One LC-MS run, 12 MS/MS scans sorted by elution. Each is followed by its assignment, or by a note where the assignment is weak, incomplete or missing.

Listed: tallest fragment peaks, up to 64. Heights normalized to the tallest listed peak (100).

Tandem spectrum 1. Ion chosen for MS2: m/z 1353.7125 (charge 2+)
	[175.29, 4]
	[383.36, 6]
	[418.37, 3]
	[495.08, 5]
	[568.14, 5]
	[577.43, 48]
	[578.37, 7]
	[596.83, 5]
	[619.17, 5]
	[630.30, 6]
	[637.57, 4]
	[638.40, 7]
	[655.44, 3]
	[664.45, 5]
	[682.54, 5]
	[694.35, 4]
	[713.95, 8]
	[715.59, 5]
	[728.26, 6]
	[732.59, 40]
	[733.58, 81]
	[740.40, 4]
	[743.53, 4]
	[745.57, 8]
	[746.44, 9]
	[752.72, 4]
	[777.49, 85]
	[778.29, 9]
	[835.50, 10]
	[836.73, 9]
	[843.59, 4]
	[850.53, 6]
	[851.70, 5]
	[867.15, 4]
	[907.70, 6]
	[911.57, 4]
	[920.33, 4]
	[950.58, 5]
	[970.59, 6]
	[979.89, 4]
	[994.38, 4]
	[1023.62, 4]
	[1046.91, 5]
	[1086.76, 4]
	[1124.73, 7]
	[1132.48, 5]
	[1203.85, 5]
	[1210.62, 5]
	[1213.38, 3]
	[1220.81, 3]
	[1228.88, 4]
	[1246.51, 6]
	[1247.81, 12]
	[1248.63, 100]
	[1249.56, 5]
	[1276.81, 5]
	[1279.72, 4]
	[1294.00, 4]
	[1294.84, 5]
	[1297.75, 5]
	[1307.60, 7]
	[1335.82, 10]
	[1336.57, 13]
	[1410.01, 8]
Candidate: no peptide assigned

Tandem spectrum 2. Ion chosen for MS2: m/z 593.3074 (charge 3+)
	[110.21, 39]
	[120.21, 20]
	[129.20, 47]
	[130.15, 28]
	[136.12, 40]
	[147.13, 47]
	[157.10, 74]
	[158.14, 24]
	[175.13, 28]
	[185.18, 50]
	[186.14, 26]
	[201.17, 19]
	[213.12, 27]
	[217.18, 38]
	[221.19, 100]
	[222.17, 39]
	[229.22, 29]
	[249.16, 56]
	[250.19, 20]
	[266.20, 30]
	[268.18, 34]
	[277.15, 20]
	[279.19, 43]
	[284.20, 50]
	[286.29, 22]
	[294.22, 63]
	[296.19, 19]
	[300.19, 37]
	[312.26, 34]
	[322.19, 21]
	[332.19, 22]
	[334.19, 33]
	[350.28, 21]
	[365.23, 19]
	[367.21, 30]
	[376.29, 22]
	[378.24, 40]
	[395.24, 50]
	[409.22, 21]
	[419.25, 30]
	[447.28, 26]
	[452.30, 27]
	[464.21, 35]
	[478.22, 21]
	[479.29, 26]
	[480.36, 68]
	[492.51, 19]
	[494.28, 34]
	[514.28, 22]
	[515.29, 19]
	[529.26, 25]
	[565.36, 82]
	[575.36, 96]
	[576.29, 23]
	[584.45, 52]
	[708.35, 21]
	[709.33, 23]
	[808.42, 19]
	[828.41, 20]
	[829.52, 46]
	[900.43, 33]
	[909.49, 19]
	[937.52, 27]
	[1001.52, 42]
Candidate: unidentified

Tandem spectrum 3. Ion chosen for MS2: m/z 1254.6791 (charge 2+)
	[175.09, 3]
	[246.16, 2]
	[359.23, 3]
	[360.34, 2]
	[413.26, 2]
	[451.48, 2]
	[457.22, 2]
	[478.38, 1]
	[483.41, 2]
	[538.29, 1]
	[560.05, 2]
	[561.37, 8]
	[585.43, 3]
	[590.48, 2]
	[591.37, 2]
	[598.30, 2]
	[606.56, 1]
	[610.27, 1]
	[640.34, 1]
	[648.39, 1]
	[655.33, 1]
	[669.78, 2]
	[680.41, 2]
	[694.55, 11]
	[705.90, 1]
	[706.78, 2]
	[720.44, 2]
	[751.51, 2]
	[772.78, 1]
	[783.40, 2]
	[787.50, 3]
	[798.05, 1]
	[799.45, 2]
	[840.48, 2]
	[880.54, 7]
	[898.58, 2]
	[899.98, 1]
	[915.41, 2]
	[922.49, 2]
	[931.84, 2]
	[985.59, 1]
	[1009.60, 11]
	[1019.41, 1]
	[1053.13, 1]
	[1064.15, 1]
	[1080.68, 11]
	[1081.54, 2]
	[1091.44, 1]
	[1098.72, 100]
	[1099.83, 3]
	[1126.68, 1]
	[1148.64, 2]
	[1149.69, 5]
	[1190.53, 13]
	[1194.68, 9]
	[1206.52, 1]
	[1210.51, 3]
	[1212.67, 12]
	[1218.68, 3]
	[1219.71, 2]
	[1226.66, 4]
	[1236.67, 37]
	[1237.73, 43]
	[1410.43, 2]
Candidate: no confident match

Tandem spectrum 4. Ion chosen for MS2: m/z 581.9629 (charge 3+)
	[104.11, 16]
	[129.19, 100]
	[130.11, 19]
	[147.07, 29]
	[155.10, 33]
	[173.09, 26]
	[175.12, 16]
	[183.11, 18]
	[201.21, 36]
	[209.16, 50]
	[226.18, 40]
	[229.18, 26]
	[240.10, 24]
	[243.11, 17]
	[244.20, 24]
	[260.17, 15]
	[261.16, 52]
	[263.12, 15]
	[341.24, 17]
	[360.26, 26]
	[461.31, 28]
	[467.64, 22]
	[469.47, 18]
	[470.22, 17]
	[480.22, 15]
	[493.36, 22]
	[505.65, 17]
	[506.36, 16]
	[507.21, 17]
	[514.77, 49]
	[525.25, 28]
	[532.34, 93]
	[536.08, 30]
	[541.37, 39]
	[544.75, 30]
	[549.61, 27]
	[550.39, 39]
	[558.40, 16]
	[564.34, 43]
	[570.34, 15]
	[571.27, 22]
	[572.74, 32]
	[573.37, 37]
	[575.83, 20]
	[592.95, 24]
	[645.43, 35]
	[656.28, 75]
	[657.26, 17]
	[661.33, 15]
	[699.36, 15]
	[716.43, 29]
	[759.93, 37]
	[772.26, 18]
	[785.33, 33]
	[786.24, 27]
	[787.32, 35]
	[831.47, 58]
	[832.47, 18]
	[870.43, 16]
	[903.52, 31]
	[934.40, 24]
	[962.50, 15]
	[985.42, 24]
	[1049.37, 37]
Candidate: none found

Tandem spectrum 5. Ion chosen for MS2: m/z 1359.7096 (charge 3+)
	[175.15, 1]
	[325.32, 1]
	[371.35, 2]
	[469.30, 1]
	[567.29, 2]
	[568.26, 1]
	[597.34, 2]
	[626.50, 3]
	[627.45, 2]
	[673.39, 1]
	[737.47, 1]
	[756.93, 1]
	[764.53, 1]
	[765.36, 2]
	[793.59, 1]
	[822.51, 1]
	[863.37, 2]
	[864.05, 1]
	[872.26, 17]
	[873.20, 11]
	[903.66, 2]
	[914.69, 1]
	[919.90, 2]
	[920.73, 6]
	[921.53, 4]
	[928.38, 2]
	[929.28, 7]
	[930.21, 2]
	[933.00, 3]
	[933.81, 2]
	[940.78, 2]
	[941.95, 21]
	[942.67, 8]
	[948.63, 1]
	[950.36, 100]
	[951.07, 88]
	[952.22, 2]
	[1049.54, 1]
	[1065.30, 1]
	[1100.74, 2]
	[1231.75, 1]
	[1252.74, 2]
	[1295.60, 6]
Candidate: none found

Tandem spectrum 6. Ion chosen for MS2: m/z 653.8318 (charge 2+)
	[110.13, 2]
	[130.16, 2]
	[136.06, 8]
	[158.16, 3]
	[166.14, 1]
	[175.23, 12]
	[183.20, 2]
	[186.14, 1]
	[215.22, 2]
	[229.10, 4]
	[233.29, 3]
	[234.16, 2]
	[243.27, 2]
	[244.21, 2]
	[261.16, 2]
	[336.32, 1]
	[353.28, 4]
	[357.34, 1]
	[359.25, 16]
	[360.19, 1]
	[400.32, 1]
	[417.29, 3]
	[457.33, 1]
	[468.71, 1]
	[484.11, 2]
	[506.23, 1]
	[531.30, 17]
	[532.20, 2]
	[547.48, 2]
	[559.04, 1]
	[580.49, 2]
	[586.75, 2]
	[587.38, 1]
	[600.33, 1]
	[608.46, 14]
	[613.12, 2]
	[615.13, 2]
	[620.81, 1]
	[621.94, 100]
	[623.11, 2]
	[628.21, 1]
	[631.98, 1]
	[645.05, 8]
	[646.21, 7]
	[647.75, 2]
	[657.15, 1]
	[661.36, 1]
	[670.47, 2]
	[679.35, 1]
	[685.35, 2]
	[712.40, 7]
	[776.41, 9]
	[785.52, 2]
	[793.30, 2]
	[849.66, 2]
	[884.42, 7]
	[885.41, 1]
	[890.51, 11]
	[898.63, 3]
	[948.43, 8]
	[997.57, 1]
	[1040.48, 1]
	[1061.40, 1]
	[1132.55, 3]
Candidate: unknown

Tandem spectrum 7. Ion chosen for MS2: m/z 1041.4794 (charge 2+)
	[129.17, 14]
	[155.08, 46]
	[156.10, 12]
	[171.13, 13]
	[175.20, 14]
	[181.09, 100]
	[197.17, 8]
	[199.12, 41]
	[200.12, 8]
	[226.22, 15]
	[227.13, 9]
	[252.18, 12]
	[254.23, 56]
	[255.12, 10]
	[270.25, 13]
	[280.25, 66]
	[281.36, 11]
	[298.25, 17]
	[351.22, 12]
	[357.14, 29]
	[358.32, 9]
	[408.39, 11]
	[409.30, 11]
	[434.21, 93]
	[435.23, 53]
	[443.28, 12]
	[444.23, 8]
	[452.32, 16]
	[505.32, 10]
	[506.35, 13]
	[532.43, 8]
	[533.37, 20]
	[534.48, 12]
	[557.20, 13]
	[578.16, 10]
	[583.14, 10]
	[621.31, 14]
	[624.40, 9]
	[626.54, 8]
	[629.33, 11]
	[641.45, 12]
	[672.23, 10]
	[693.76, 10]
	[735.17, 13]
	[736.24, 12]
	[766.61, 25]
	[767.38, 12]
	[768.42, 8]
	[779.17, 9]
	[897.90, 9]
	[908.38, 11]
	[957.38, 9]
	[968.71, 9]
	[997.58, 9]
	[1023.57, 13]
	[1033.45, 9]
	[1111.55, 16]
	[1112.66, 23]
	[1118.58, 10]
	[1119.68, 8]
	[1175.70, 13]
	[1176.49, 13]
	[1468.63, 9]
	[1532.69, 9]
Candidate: no reliable match

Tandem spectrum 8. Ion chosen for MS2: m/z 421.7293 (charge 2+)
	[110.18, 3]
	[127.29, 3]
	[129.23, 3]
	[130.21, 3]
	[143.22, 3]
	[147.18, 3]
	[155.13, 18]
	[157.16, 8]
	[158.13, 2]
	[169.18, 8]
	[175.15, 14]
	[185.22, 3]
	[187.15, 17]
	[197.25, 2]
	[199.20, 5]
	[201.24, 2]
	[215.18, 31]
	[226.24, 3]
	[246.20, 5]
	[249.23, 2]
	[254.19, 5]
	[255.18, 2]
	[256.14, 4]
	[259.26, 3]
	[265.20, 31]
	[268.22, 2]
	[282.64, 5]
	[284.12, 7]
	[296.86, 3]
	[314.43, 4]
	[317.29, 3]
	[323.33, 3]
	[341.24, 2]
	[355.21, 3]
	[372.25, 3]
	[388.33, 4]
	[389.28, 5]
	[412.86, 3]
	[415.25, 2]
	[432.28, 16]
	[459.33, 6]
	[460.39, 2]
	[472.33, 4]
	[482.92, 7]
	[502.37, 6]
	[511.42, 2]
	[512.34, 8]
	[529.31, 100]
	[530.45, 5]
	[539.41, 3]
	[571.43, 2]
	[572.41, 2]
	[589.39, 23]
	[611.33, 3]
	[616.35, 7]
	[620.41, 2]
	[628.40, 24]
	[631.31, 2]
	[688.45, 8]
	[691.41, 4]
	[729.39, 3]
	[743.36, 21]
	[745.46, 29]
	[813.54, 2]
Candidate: VDVPWAR
Match confidence: 0.99
Intensity explained: 55% | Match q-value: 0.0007 | Stretches of unproven order: none
Interpreted peaks:
  529.31 y(4)
  215.18 b(2)
  265.20 y(4)^2
  628.40 y(5)
  743.36 y(6)
  187.15 a(2)
  432.28 y(3)
  175.15 y(1)
  512.34 y(4)-NH3
  157.16 y(1)-H2O
  530.45 y(4) iso1
  246.20 y(2)
  611.33 y(5)-NH3
  415.25 y(3)-NH3

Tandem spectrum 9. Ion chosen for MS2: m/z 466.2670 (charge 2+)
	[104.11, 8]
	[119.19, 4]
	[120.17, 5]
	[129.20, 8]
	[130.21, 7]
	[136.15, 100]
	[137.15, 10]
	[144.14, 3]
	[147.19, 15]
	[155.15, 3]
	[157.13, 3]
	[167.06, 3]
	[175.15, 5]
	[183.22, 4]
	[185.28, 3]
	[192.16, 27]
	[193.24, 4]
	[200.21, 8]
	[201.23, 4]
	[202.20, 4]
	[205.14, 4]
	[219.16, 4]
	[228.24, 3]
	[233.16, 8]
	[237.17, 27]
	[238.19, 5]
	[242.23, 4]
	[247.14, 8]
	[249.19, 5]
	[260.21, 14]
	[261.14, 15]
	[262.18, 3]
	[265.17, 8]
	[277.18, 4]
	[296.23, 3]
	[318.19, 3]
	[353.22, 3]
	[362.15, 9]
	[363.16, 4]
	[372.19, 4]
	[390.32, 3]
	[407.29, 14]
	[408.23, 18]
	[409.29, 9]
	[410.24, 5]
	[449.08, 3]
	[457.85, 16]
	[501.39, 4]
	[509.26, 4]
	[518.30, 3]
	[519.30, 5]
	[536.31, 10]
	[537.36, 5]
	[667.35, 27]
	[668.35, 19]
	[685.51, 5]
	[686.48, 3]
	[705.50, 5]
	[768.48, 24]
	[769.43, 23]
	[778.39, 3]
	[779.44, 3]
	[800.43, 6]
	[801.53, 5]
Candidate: MDALLQLK
Match confidence: 0.85
Competing matches: something unlisted (0.15)
Intensity explained: 16% | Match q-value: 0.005 | Stretches of unproven order: L5-Q6
Interpreted peaks:
  768.48 b(7)-NH3
  147.19 y(1)
  260.21 y(2)
  129.20 y(1)-H2O
  247.14 b(2)
  800.43 y(7)
  685.51 y(6)
  242.23 y(2)-H2O
  219.16 a(2)
  501.39 y(4)
  318.19 b(3)

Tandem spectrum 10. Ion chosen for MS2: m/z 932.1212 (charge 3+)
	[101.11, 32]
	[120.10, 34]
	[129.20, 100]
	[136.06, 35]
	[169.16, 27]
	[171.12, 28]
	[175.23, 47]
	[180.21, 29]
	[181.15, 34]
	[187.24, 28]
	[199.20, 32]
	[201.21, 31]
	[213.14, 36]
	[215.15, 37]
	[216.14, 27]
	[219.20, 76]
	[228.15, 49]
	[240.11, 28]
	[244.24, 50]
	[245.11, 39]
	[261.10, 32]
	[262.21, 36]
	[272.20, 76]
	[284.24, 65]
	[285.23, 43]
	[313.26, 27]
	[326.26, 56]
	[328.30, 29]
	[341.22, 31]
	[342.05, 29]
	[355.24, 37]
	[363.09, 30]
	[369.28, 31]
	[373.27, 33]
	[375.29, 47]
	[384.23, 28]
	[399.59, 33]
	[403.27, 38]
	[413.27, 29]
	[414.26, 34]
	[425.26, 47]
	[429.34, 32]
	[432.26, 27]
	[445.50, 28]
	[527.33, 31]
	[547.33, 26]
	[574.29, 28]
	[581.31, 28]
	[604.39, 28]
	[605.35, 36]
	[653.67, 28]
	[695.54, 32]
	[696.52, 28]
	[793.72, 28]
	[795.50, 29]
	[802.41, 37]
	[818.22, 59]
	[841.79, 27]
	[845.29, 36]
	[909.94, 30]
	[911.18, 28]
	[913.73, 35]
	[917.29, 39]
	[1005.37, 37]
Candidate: no reliable match

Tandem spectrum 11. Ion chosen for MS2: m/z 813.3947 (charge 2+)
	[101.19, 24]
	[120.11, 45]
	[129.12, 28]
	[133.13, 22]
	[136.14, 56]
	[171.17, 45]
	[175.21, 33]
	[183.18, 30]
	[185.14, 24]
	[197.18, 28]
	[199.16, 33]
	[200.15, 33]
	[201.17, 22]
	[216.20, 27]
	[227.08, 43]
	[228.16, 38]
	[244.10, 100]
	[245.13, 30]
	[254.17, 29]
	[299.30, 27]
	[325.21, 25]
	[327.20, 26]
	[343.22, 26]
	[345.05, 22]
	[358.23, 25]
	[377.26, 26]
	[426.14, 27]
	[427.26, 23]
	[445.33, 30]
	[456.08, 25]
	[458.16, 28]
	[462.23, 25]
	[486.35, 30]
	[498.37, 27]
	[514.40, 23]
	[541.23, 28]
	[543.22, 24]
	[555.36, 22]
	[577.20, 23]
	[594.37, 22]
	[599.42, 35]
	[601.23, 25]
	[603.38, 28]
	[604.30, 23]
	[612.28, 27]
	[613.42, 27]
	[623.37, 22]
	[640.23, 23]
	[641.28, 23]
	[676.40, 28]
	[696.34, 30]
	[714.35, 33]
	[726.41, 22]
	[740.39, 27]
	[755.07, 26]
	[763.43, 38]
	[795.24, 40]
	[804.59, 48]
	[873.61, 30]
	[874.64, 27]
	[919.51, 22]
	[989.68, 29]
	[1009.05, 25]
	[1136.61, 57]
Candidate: no reliable match

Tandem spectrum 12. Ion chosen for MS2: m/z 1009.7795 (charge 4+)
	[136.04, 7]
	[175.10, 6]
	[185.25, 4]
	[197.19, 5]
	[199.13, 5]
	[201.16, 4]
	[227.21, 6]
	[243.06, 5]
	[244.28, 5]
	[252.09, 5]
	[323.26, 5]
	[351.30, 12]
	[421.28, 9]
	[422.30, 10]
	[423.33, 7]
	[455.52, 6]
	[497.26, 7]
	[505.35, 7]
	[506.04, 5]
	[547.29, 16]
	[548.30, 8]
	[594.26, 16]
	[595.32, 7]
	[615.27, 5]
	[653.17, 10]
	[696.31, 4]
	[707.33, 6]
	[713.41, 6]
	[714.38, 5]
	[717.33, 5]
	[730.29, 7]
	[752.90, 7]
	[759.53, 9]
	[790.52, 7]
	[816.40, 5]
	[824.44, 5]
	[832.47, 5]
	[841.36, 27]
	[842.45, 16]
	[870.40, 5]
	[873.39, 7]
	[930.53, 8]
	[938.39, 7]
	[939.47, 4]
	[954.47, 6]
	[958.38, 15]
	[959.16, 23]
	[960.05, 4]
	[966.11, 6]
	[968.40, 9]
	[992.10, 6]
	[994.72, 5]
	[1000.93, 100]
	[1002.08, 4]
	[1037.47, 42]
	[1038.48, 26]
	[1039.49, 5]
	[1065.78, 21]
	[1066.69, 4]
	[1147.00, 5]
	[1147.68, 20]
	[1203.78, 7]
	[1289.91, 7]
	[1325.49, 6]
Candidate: ILDAHMQPMPPGVAGDLYLTGIQLAQGYLGRPDLTASR
Match confidence: 0.90
Intensity explained: 51% | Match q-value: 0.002 | Stretches of unproven order: D3-M9, P11-A14, D16-L17, L19-T20, G21-L24, Q26-R31, P32-D33, L34-S37
Interpreted peaks:
  1000.93 y(29)^3
  1037.47 b(9)
  841.36 y(23)^3
  1038.48 b(9) iso1
  1065.78 y(20)^2
  547.29 y(5)
  958.38 y(18)^2
  653.17 y(12)^2 or a(6)
  968.40 y(28)^3
  759.53 y(7)
  548.30 y(5) iso1
  136.04 immonium Y
  1289.91 y(24)^2
  752.90 y(14)^2
  227.21 b(2)
  175.10 y(1)
  199.13 a(2)
  717.33 y(13)^2
  1147.00 y(21)^2

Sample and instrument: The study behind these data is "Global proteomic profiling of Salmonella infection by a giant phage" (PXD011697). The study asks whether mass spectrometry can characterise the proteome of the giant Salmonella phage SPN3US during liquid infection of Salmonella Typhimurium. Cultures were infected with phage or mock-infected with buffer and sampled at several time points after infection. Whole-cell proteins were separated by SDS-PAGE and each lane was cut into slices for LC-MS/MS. Digestion: trypsin. Instrument for these spectra: Orbitrap Fusion Lumos. Low-resolution MS/MS; allow 0.5 m/z on fragment masses.